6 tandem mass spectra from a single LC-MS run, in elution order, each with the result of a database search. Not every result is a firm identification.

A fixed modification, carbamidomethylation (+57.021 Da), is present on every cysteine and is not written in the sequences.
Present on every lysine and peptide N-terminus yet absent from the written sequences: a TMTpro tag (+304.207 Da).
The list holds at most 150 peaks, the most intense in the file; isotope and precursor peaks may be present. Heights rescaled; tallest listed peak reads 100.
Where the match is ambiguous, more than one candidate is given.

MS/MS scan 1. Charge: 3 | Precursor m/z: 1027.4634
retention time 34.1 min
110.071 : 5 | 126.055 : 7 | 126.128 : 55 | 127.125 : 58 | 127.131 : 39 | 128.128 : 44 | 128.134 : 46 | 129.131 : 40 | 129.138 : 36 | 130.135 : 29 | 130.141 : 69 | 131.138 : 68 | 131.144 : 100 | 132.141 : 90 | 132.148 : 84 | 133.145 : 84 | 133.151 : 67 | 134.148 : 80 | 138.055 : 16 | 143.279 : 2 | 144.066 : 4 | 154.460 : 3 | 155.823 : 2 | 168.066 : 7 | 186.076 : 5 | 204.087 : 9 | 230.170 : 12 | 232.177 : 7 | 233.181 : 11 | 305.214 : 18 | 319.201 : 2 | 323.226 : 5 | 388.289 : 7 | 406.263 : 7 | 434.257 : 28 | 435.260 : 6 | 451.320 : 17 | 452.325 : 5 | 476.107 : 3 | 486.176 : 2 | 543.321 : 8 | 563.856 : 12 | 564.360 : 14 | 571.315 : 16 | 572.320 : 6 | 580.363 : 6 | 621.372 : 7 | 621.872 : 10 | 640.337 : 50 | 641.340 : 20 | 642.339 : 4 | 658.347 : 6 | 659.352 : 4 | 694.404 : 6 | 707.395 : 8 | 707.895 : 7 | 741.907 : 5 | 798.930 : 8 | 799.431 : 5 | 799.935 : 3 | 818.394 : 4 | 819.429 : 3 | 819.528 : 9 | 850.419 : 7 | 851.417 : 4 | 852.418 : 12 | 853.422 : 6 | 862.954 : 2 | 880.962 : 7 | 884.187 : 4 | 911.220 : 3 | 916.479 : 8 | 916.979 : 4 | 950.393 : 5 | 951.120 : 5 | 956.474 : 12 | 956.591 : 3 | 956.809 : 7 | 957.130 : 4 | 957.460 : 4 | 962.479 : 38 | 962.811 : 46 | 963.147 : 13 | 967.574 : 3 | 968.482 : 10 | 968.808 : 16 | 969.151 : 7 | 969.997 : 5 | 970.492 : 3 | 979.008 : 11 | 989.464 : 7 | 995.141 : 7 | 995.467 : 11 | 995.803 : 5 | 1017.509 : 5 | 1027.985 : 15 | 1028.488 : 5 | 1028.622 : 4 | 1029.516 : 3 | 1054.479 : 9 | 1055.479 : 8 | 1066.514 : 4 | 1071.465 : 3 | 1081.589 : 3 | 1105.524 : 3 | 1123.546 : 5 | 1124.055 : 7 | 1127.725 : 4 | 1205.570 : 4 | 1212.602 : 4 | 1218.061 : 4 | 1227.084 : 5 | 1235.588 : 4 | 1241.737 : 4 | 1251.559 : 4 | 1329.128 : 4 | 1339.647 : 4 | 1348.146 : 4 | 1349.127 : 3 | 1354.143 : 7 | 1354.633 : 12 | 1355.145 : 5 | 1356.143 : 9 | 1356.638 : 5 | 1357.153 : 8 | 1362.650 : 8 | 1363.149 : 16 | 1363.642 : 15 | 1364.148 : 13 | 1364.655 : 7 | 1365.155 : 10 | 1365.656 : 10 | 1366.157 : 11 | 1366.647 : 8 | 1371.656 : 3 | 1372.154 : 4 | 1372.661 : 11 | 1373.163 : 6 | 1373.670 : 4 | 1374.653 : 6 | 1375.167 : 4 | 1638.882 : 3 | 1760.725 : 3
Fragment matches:
- y1, 451.32
- y2, 580.36
- y3, 694.40
- y4++, 563.86
- y5, 1241.74
- y5++, 621.37
- y7++, 707.40
- b1, 434.26
- b2, 571.32
- b5, 950.39
- y8-H3PO4++, 741.91
- y9-H3PO4++, 798.93
- b3-H3PO4, 640.34
- b5-H3PO4, 852.42
- b7-H3PO4, 1054.48
- a1, 406.26
- a2, 543.32
- Imm-H, 110.07
- whole tag, 305.21
- reporter ion, 126.13
- reporter ion, 127.13
- reporter ion, 127.13
- reporter ion, 128.13
- reporter ion, 128.13
- reporter ion, 129.13
- reporter ion, 129.14
- reporter ion, 130.14
- reporter ion, 130.14
- reporter ion, 131.14
- reporter ion, 131.14
- reporter ion, 132.14
- reporter ion, 132.15
- reporter ion, 133.15
- reporter ion, 133.15
- reporter ion, 134.15
- b1 iso1, 435.26
- y1 iso1, 452.33
- y4++ iso1, 564.36
- b2 iso1, 572.32
- y5++ iso1, 621.87
- b3-H3PO4 iso1, 641.34
- b3-H3PO4 iso2, 642.34
- y7++ iso1, 707.90
- y9-H3PO4++ iso1, 799.43
- y9-H3PO4++ iso2, 799.94
- b5-H3PO4 iso1, 853.42
- b7-H3PO4 iso1, 1055.48
Leading candidate: EHS[Phospho]PDSDAYNS[Phospho]GDDKNEK
Estimated confidence: 65%
Runners-up: EHSPDS[Phospho]DAYNS[Phospho]GDDKNEK (prob. 30%)
These differ only in where the modification sits.

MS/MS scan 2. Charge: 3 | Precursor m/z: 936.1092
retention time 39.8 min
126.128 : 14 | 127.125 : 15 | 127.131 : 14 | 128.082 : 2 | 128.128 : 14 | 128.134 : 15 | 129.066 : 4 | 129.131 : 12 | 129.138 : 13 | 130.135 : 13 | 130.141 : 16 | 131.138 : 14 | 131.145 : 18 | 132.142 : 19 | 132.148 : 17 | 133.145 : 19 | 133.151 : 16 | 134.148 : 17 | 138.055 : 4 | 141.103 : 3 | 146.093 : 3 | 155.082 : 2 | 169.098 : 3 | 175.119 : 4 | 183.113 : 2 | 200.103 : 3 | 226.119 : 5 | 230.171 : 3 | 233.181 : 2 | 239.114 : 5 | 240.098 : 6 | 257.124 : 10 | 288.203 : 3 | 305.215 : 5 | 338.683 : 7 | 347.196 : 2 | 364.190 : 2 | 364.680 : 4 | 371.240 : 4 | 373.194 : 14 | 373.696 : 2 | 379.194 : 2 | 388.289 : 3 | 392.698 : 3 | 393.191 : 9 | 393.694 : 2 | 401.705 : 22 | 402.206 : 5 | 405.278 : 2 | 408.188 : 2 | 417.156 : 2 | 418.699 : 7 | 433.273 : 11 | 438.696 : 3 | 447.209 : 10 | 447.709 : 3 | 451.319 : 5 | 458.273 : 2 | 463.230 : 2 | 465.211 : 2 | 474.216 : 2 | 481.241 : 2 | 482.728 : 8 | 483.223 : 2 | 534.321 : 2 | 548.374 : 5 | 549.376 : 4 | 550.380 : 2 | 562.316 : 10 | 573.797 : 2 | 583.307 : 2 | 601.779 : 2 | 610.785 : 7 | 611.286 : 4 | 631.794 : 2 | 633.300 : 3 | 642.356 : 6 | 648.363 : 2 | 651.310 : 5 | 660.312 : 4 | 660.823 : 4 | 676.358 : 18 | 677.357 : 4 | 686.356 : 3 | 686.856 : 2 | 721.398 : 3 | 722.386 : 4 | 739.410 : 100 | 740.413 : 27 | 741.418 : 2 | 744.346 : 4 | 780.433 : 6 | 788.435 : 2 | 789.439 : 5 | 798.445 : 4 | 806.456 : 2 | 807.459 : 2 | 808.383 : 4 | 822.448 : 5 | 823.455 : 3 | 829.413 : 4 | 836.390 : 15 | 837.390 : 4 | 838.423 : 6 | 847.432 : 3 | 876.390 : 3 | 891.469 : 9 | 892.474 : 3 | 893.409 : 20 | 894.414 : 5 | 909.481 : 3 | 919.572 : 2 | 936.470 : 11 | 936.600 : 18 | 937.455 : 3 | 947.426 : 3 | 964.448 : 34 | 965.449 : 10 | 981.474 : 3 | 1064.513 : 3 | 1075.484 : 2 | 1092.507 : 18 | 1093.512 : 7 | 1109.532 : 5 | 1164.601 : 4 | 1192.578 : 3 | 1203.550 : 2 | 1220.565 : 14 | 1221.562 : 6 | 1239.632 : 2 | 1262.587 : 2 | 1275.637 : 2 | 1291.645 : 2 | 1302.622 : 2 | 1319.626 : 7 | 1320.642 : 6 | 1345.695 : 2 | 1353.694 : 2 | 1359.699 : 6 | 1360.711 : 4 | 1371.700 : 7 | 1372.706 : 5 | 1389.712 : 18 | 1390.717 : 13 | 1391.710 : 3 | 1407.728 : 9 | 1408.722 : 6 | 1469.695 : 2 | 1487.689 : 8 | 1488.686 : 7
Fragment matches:
- y1, 175.12
- y3, 371.24
- y4, 458.27
- y6, 642.36
- y7, 739.41
- y12, 1262.59
- y12++, 631.79
- y15, 1487.69
- y15++, 744.35
- b1, 433.27
- b2, 562.32
- b3, 676.36
- b4, 836.39
- b5, 893.41
- b6, 964.45
- b7, 1092.51
- b8, 1220.57
- b9, 1319.63
- y7-H2O, 721.40
- y7-NH3, 722.39
- y8-H3PO4, 822.45
- y9-H3PO4, 909.48
- y12-H3PO4, 1164.60
- y15-H3PO4, 1389.71
- b5-NH3, 876.39
- b6-NH3, 947.43
- b7-NH3, 1075.48
- b8-NH3, 1203.55
- a1, 405.28
- a2, 534.32
- a3, 648.36
- a7, 1064.51
- a8, 1192.58
- a9, 1291.65
- internal GA, 129.07
- internal PA-CO, 141.10
- internal GP, 155.08
- internal PA, 169.10
- internal AQ, 200.10
- internal PAG, 226.12
- internal QQ, 257.12
- internal CGAQ, 417.16
- internal PAGPGT, 481.24
- whole tag, 305.22
- reporter ion, 126.13
- reporter ion, 127.13
- reporter ion, 127.13
- reporter ion, 128.13
- reporter ion, 128.13
- reporter ion, 129.13
- reporter ion, 129.14
- reporter ion, 130.14
- reporter ion, 130.14
- reporter ion, 131.14
- reporter ion, 131.15
- reporter ion, 132.14
- reporter ion, 132.15
- reporter ion, 133.15
- reporter ion, 133.15
- reporter ion, 134.15
- b3 iso1, 677.36
- y7 iso1, 740.41
- y7 iso2, 741.42
- y8-H3PO4 iso1, 823.46
- b4 iso1, 837.39
- b5 iso1, 894.41
- b6 iso1, 965.45
- b7 iso1, 1093.51
- b8 iso1, 1221.56
- y15-H3PO4 iso1, 1390.72
- y15-H3PO4 iso2, 1391.71
- y15 iso1, 1488.69
Leading candidate: QENCGAQQVPAGPGTST[Phospho]PPSSPVR
Estimated confidence: 90%
Runners-up: QENCGAQQVPAGPGTS[Phospho]TPPSSPVR (prob. 10%)
These differ only in where the modification sits.

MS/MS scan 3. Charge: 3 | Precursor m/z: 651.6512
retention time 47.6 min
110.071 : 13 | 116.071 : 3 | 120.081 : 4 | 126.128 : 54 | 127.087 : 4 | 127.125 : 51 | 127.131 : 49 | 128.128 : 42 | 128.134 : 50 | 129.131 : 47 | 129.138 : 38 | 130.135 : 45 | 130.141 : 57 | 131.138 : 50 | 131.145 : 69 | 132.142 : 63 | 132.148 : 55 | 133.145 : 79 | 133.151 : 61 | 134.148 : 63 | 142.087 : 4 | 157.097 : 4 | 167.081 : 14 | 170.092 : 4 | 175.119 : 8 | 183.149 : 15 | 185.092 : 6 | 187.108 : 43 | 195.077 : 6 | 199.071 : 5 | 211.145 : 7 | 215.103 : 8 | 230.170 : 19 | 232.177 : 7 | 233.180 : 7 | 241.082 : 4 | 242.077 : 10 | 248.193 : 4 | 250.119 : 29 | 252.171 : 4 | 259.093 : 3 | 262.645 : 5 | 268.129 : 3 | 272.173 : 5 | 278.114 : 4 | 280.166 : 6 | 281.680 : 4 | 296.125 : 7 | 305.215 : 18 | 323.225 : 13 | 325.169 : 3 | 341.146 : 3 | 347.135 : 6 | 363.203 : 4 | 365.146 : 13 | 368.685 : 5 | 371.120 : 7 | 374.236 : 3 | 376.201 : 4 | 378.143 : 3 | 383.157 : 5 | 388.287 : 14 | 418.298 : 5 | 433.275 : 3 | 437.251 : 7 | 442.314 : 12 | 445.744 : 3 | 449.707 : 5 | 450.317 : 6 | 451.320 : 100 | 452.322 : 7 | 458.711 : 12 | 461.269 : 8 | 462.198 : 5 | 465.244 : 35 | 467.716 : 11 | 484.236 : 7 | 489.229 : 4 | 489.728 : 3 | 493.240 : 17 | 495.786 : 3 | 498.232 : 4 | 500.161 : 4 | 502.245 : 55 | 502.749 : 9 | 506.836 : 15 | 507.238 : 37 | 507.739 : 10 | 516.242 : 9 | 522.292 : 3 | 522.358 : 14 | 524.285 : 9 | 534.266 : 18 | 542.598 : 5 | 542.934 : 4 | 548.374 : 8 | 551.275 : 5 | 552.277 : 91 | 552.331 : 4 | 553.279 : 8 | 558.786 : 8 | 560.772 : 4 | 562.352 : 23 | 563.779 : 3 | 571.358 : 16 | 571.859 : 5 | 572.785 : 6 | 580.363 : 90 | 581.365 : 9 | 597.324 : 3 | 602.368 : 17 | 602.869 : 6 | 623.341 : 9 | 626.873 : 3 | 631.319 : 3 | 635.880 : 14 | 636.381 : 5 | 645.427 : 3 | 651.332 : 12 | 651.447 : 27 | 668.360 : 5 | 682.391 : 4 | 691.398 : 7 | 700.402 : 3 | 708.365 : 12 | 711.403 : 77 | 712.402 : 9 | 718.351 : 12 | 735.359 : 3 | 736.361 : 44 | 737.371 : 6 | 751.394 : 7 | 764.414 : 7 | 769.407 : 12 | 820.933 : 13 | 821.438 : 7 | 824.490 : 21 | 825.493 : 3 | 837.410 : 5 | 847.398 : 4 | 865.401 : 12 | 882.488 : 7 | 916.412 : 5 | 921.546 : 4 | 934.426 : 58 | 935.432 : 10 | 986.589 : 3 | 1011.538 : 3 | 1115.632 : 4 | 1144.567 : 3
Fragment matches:
- y1, 451.32
- y2, 580.36
- y3, 711.40
- y4, 824.49
- y5, 921.55
- y5++, 461.27
- b1, 465.24
- b2, 552.28
- b4, 736.36
- b5, 865.40
- y2-H2O, 562.35
- y2-H2O++, 281.68
- y6-H3PO4++, 495.79
- b2-H2O, 534.27
- b3-H2O, 631.32
- b4-H2O, 718.35
- b5-H2O, 847.40
- b6-H3PO4, 934.43
- b8-H3PO4, 1144.57
- a1, 437.25
- a2, 524.29
- a4, 708.37
- a5, 837.41
- internal SP-CO, 157.10
- internal SP-H2O, 167.08
- internal PL-CO, 183.15
- internal SP, 185.09
- internal PL, 211.15
- internal S[Phospho]PL, 378.14
- whole tag, 305.22
- reporter ion, 126.13
- reporter ion, 127.13
- reporter ion, 127.13
- reporter ion, 128.13
- reporter ion, 128.13
- reporter ion, 129.13
- reporter ion, 129.14
- reporter ion, 130.14
- reporter ion, 130.14
- reporter ion, 131.14
- reporter ion, 131.15
- reporter ion, 132.14
- reporter ion, 132.15
- reporter ion, 133.15
- reporter ion, 133.15
- reporter ion, 134.15
- y1 iso1, 452.32
- b2 iso1, 553.28
- y2 iso1, 581.37
- y3 iso1, 712.40
- b4 iso1, 737.37
- y4 iso1, 825.49
- b6-H3PO4 iso1, 935.43
Leading candidate: CSPSES[Phospho]PLMEK
Estimated confidence: 99%
Runners-up: none found

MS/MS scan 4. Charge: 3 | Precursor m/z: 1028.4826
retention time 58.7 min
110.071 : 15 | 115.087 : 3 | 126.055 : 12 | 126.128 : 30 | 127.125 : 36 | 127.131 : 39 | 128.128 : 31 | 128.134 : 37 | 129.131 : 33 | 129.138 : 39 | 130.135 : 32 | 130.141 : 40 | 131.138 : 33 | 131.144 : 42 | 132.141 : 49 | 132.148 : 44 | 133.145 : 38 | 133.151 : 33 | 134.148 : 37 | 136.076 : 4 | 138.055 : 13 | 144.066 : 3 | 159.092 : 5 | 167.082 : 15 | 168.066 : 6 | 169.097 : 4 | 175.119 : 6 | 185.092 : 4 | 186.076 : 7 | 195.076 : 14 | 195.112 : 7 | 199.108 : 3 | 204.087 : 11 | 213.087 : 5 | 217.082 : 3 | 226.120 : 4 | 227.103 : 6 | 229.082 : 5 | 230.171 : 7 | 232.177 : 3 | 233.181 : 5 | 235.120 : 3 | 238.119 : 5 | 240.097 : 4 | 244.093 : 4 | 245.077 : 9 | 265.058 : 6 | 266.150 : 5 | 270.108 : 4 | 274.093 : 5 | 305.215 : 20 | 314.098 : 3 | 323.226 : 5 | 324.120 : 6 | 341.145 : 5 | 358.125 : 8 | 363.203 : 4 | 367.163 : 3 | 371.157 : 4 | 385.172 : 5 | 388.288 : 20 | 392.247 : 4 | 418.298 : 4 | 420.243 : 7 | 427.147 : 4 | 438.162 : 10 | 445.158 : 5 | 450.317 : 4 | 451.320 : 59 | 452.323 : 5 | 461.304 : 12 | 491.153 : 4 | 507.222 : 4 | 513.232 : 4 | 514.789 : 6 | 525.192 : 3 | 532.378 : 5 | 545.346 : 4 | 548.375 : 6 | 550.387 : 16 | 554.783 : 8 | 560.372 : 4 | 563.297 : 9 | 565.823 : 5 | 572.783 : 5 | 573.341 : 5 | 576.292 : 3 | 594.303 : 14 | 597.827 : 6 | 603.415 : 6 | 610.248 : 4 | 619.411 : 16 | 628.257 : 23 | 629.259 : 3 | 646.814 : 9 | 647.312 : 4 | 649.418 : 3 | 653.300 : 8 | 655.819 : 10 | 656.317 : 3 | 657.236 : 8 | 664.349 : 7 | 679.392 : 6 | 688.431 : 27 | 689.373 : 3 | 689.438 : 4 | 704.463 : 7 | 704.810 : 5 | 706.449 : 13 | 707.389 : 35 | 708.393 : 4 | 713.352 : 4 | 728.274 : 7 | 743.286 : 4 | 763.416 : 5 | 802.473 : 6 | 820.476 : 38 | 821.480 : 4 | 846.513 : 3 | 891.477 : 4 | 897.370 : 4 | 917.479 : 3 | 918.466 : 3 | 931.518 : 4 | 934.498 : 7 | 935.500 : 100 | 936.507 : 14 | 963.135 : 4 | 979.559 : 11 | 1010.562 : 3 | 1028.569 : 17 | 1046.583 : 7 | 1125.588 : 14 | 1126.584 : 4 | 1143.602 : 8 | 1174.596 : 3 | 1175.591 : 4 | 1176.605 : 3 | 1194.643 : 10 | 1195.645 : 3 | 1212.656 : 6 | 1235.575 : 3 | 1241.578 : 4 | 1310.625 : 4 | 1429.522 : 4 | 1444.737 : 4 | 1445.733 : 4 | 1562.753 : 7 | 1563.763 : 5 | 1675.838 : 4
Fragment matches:
- y1, 451.32
- y2, 550.39
- y5, 918.47
- y7++, 572.78
- y9++, 704.81
- b1, 420.24
- b3, 594.30
- b4, 707.39
- b5, 820.48
- b6, 935.50
- b12, 1562.75
- b13, 1675.84
- y2-H2O, 532.38
- y3-H3PO4, 619.41
- y4-H3PO4, 706.45
- y7-H3PO4, 1046.58
- y9-H3PO4, 1310.63
- y9-H3PO4++, 655.82
- b3-H2O, 576.29
- b4-H2O, 689.37
- a1, 392.25
- a4, 679.39
- internal DPG, 270.11
- internal PEN, 341.15
- internal DPGT, 371.16
- internal PGTE, 385.17
- internal PS[Phospho]PE, 491.15
- internal PGTEQ, 513.23
- internal PGTEQD, 628.26
- whole tag, 305.22
- reporter ion, 126.13
- reporter ion, 127.13
- reporter ion, 127.13
- reporter ion, 128.13
- reporter ion, 128.13
- reporter ion, 129.13
- reporter ion, 129.14
- reporter ion, 130.14
- reporter ion, 130.14
- reporter ion, 131.14
- reporter ion, 131.14
- reporter ion, 132.14
- reporter ion, 132.15
- reporter ion, 133.15
- reporter ion, 133.15
- reporter ion, 134.15
- y1 iso1, 452.32
- internal PGTEQD iso1, 629.26
- y9-H3PO4++ iso1, 656.32
- b4 iso1, 708.39
- b5 iso1, 821.48
- b6 iso1, 936.51
- b12 iso1, 1563.76
Leading candidate: DSSIIDPGTEQDLPS[Phospho]PENSS[Phospho]VK
Estimated confidence: 95%
Runners-up: none found

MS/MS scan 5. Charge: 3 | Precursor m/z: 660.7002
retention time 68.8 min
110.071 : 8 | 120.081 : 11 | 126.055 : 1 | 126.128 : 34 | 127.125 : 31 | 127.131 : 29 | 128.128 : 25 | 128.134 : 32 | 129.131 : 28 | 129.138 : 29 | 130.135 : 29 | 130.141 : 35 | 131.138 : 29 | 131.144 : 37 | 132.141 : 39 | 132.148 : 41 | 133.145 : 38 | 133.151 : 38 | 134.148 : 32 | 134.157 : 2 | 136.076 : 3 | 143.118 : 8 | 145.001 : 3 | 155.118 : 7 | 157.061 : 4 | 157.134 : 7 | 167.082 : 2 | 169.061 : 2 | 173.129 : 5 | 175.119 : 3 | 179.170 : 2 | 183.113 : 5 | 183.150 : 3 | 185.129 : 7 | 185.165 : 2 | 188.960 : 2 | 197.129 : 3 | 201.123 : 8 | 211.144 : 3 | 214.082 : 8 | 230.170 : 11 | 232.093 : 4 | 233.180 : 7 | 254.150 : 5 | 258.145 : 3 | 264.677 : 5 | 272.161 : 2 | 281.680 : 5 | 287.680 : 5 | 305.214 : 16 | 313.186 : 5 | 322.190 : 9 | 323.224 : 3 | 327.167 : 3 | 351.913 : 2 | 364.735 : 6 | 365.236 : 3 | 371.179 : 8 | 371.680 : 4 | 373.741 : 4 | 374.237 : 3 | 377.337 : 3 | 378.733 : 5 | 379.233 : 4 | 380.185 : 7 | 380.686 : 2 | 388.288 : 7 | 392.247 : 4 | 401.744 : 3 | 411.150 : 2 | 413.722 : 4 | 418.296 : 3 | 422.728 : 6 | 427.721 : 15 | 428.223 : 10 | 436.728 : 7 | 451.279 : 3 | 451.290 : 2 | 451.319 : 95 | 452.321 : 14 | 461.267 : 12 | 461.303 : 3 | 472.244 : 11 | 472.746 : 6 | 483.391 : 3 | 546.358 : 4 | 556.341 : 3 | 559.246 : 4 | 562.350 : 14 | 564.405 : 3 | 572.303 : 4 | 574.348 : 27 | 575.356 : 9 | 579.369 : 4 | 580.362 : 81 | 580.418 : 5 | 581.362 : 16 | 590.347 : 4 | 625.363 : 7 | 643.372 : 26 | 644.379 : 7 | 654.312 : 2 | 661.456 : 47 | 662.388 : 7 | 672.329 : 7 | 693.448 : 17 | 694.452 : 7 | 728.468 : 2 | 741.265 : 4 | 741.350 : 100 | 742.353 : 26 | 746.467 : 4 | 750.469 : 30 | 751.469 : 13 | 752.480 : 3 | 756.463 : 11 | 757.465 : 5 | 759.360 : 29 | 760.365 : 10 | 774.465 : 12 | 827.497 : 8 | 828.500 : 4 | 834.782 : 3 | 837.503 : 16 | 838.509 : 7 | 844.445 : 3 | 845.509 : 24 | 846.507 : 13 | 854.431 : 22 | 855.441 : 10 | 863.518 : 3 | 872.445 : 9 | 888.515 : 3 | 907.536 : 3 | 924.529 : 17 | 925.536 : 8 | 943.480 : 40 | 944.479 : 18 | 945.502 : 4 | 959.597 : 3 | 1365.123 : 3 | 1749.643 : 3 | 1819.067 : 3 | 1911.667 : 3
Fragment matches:
- y1, 451.32
- y2, 580.36
- y3, 693.45
- y4, 750.47
- y5, 837.50
- y6, 924.53
- b1, 392.25
- b2, 559.25
- b3, 672.33
- b4, 759.36
- b5, 872.45
- b6, 943.48
- y2-H2O, 562.35
- y2-H2O++, 281.68
- b2-H3PO4, 461.27
- b3-H3PO4, 574.35
- b3-H2O, 654.31
- b4-H2O, 741.35
- b5-H3PO4, 774.47
- b5-H2O, 854.43
- b6-H3PO4, 845.51
- a5, 844.45
- internal IA-CO, 157.13
- internal LS-CO, 173.13
- internal LS-H2O, 183.11
- internal IA, 185.13
- internal LS, 201.12
- internal SSG-H2O, 214.08
- internal SSG, 232.09
- internal SIA-H2O, 254.15
- internal SGL, 258.15
- internal SIA, 272.16
- whole tag, 305.21
- reporter ion, 126.13
- reporter ion, 127.13
- reporter ion, 127.13
- reporter ion, 128.13
- reporter ion, 128.13
- reporter ion, 129.13
- reporter ion, 129.14
- reporter ion, 130.14
- reporter ion, 130.14
- reporter ion, 131.14
- reporter ion, 131.14
- reporter ion, 132.14
- reporter ion, 132.15
- reporter ion, 133.15
- reporter ion, 133.15
- reporter ion, 134.15
- reporter ion, 134.16
- y1 iso1, 452.32
- b3-H3PO4 iso1, 575.36
- y2 iso1, 581.36
- y3 iso1, 694.45
- b4-H2O iso1, 742.35
- y4 iso1, 751.47
- b4 iso1, 760.37
- y5 iso1, 838.51
- b6-H3PO4 iso1, 846.51
- b5-H2O iso1, 855.44
- y6 iso1, 925.54
- b6 iso1, 944.48
Leading candidate: SS[Phospho]LSIALSSGLEK
Estimated confidence: 90%
Runners-up: S[Phospho]SLSIALSSGLEK (prob. 10%)
These differ only in where the modification sits.

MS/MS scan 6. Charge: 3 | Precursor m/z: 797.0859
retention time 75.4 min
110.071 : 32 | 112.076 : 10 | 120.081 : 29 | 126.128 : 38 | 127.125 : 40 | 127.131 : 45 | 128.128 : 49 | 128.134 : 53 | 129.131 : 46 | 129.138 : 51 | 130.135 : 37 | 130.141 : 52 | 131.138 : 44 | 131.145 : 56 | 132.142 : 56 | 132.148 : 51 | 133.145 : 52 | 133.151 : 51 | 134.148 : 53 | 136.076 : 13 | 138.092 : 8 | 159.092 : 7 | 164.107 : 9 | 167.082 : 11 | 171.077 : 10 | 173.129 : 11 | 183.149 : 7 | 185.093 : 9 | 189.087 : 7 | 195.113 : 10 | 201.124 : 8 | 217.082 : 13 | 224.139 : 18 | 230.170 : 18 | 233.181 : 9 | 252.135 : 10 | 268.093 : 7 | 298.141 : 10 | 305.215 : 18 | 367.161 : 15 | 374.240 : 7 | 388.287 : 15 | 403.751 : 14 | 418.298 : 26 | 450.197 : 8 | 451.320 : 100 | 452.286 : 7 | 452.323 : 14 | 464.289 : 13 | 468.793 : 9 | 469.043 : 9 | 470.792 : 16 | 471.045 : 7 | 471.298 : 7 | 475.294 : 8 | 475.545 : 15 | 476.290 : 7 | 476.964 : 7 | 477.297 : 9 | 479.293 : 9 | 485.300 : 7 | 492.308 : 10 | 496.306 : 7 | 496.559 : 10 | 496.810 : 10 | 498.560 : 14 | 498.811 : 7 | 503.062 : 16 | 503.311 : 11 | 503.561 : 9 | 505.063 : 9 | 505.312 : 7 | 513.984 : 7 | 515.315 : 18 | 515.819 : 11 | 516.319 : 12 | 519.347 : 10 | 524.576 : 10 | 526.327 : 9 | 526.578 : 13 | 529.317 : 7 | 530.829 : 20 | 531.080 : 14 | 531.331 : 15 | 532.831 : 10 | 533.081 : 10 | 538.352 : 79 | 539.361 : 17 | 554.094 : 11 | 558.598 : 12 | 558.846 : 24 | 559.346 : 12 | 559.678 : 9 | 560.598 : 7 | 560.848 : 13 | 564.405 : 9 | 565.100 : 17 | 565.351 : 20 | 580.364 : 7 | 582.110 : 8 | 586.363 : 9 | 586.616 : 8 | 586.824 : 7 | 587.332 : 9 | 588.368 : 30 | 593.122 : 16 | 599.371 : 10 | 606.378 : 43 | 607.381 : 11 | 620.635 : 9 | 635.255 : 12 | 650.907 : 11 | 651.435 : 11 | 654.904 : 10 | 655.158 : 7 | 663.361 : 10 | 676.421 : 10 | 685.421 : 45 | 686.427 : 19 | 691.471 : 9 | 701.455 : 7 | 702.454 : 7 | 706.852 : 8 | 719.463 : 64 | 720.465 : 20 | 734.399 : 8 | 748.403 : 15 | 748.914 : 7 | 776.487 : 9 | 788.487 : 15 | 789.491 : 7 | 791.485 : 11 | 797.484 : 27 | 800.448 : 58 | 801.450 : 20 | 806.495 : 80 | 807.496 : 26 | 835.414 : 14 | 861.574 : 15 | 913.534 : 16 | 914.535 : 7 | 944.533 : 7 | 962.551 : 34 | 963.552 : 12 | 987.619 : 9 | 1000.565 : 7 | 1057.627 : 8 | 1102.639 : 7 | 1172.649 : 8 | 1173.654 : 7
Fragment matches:
- y1, 451.32
- y2, 538.35
- y3, 685.42
- y4, 800.45
- y5, 913.53
- y6, 1000.57
- b1, 418.30
- b2, 519.35
- b3, 606.38
- b4, 719.46
- b5, 806.50
- b3-H2O, 588.37
- b4-H2O, 701.46
- b5-H2O, 788.49
- b7-H3PO4, 962.55
- a4, 691.47
- Imm-F, 120.08
- whole tag, 305.22
- reporter ion, 126.13
- reporter ion, 127.13
- reporter ion, 127.13
- reporter ion, 128.13
- reporter ion, 128.13
- reporter ion, 129.13
- reporter ion, 129.14
- reporter ion, 130.14
- reporter ion, 130.14
- reporter ion, 131.14
- reporter ion, 131.15
- reporter ion, 132.14
- reporter ion, 132.15
- reporter ion, 133.15
- reporter ion, 133.15
- reporter ion, 134.15
- y1 iso1, 452.32
- b3 iso1, 607.38
- y3 iso1, 686.43
- b4 iso1, 720.47
- b5-H2O iso1, 789.49
- y4 iso1, 801.45
- b5 iso1, 807.50
- y5 iso1, 914.54
- b7-H3PO4 iso1, 963.55
Leading candidate: ITSLSSS[Phospho]LDTSLDFSK
Estimated confidence: 70%
Runners-up: ITSLSS[Phospho]SLDTSLDFSK (prob. 20%); ITSLSSSLDT[Phospho]SLDFSK (prob. 5%)
These differ only in where the modification sits.

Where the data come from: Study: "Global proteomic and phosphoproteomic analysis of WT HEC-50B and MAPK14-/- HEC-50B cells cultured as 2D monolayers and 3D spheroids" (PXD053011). organism=Homo sapiens. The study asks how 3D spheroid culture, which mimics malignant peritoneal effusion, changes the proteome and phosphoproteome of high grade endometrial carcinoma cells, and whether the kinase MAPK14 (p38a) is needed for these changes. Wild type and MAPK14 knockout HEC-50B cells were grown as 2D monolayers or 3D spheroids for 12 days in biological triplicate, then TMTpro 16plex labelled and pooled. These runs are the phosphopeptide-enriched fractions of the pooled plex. The sample: strain: HEC-50B; material: cells; time: 12 days culture; extract: phosphopeptides (Fe-NTA enrichment); mixed conditions: wild type and MAPK14 knockout, 2D monolayer and 3D spheroid; fraction: 4. Proteins were proteolysed with trypsin. MS/MS on Orbitrap Exploris 480, fragmentation by HCD.